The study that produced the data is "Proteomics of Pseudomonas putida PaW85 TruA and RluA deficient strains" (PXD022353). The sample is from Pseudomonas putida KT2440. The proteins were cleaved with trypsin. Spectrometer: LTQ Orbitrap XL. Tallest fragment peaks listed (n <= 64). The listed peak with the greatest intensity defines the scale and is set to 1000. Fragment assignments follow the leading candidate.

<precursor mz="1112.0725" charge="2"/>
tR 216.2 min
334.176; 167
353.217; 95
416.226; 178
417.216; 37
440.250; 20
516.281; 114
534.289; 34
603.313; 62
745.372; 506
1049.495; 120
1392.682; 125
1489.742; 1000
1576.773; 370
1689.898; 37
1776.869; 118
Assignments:
  416.226 y4
  1049.495 y10
  1392.682 y13
  1489.742 y14
  745.372 y14²⁺
  1576.773 y15
  1776.869 y17
  334.176 b3
  534.289 b5
  516.281 b5-H2O
Peptide call: VAYISLSPPFVGNYALDGSPR (good, 90%)
Modifications: none
Chemical formula: C103H155N25O30
Matched intensity: 92%
Backbone bonds with an ion: 8 of 20
From protein: Flagellar protein FliL (PP_5209, Q88CH2)
Taxon: Pseudomonas putida
Observed mass: 2222.130 Da
Order taken from the database: V1-Y3, P9-V11, G12-D17, G18-R21